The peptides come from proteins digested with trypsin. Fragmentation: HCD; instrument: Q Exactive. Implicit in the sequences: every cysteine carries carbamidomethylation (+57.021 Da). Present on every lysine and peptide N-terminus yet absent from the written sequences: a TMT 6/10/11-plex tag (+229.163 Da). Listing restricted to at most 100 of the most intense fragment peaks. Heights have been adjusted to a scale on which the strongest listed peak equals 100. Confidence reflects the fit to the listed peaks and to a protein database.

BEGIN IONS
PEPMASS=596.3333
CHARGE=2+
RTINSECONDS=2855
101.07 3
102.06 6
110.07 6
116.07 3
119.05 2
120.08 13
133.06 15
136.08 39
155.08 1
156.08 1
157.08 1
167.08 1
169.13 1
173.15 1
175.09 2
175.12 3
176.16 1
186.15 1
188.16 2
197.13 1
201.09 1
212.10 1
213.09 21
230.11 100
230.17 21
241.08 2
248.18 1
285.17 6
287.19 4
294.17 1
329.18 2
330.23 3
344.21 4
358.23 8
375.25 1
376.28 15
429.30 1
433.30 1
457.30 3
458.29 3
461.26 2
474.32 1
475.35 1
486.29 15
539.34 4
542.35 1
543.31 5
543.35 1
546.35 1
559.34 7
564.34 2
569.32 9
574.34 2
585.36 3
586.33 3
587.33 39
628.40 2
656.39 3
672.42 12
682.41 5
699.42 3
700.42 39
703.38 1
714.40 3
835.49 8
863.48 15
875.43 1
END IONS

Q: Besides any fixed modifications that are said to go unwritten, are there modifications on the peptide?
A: The answer is no.

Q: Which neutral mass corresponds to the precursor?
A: The value is 1190.652 Da, the product of (m/z − 1.00728) and 2.

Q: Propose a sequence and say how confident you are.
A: {"GAQTLYVPN": "99%"}

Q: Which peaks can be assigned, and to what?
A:
101.07 imm(Q)
133.06 y1
136.08 imm(Y)
169.13 internal-VP-28
197.13 internal-VP
212.10 y2-18
213.09 y2-17
230.11 y2
230.17 intact tag
287.19 b1
329.18 y3
330.23 a2
358.23 b2
458.29 a3
486.29 b3
559.34 a4
569.32 b4-18
587.33 b4
672.42 a5
682.41 b5-18
700.42 b5
835.49 a6
863.48 b6

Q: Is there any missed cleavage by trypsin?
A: The peptide contains none.

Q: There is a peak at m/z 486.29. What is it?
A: You are looking at b3 at m/z 486.29, which corresponds to the first 3 residues (GAQ), charge 1+.

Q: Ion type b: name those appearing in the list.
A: b1, b2, b3, b4, b5 and b6.

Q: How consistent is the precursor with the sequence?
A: Expected m/z 596.3322; deviation +1.9 ppm.